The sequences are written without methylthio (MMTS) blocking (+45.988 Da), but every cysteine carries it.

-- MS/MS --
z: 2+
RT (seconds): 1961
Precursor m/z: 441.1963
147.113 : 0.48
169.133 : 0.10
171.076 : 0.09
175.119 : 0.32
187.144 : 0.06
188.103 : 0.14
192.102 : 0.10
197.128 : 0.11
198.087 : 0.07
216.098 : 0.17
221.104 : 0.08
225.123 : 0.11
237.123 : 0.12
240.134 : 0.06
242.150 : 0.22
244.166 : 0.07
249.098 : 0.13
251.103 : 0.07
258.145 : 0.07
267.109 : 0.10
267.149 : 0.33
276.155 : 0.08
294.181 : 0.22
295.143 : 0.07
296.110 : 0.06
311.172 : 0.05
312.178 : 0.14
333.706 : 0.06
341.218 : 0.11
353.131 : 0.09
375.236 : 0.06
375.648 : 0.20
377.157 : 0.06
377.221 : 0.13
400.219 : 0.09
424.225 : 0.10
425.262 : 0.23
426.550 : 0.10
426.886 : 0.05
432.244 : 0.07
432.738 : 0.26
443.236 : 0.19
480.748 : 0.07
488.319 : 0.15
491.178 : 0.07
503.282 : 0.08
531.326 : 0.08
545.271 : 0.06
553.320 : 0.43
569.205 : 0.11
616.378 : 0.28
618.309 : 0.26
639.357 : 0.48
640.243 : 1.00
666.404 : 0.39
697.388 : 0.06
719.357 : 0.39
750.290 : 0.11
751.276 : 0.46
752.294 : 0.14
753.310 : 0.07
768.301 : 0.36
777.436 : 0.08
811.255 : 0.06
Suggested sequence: IQAESGCK
Chance of being right: 99%
Modified residues: only the fixed ones | Chemical formula: C34H60N10O13S2 | Calculated monoisotopic mass: 880.3783 Da | Precursor error: -0.3 ppm | Intensity explained: 30% | Bonds covered: 6 of 7 | From protein: Far upstream element (FUSE) binding protein 3 (Fubp3, Q3TIX6) | Location: 103-110 | Species: Mus musculus | Precursor neutral mass: 880.378 Da
Interpreted peaks: y1 (147.113), b2-NH3 (225.123), b2 (242.150), y2 (296.110), y3 (353.131), y7-H2O²⁺ (375.648), y5 (569.205), y6 (640.243), y7-H2O (750.290), y7-NH3 (751.276), y7 (768.301)

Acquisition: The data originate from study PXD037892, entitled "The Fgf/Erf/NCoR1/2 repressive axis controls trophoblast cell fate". Species: Mus musculus. Experimental condition: strain: TSGFP trophoblast stem cell line; material: trophoblast stem cells; genotype: Tbl1x-3xFlag overexpression; treatment: PD0325901; dose: 3 µM; extract: anti-FLAG co-immunoprecipitation of nuclear extract, on-bead digest; method: Orbitrap Fusion Lumos. Proteolytic enzyme: trypsin. Dissociation method: HCD.